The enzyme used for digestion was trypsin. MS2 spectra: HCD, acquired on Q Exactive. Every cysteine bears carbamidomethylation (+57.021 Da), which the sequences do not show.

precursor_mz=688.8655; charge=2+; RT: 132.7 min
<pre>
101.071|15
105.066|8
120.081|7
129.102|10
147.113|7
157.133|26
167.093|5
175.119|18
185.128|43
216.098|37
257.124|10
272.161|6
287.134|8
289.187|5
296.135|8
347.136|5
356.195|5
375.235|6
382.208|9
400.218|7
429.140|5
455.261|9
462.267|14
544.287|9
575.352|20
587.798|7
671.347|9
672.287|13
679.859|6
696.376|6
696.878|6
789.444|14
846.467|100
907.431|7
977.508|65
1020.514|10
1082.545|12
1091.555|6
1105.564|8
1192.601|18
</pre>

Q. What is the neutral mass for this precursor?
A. By the relation M = (m/z − 1.00728) × 2, M is 1375.716 Da.

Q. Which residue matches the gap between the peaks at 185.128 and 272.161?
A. It works out to 87.033, which fits serine (S) (residue mass 87.032).

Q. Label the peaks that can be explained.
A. Imm-Q at 101.071, a2 at 157.133, y1 at 175.119, b2 at 185.128, int(SQ) at 216.098, b3 at 272.161, int(ASQ) at 287.134, int(SQM) at 347.136, y3 at 375.235, b4-18 at 382.208, b4 at 400.218, y4 at 462.267, y10-18^2+ at 544.287, y5 at 575.352, y11-18^2+ at 587.798, precursor-18^2+ at 679.859, y7 at 789.444, y8 at 846.467, y9 at 977.508, y10 at 1105.564, y11 at 1192.601

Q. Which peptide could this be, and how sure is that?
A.
- LASQMGVDLSTVR - 99%

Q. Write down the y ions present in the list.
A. y1, y3, y4, y5, y7, y8, y9, y10 and y11.

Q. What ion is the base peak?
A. mz=846.467; ion=y8; description=the last 8 residues (GVDLSTVR), charge 1+

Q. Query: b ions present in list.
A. b2, b3 and b4.

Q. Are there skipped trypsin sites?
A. The peptide contains none.